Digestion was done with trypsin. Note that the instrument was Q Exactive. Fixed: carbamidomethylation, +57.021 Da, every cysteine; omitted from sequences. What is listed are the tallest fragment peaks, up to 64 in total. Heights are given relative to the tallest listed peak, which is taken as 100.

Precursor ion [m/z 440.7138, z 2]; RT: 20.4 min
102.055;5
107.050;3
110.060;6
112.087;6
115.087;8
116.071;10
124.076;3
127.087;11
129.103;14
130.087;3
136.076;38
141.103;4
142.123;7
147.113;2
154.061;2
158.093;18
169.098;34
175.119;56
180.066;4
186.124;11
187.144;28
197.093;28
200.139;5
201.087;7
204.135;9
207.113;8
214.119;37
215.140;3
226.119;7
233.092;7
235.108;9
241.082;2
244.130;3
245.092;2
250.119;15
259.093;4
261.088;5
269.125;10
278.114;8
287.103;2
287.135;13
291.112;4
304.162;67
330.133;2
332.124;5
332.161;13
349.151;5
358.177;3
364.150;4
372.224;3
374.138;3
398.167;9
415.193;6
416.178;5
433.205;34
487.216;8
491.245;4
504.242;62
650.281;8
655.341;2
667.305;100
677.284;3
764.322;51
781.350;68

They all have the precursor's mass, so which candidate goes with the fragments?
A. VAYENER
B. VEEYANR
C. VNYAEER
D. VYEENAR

Option C, VNYAEER. How many b and y ions does each candidate match? 3 for A, 2 for B, 7 for C and 2 for D.

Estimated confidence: 99%
What each peak is: 175.119 = y1 +R, 304.162 = y2 +E, 433.205 = y3 +E, 504.242 = y4 +A, 667.305 = y5 +Y, 781.350 = y6 +N, 214.119 = b2 +VN, 158.093 = y1-NH3, 287.135 = y2-NH3, 415.193 = y3-H2O, 416.178 = y3-NH3, 487.216 = y4-NH3, 650.281 = y5-NH3, 764.322 = y6-NH3, 197.093 = b2-NH3, 186.124 = a2, 201.087 = internal AE, 207.113 = internal YA-CO, 235.108 = internal YA, 241.082 = internal EE-H2O, 250.119 = internal NY-CO, 259.093 = internal EE, 278.114 = internal NY, 330.133 = internal AEE, 349.151 = internal NYA, 364.150 = internal YAE, 102.055 = imm(E), 112.087 = imm(R-NH3), 136.076 = imm(Y)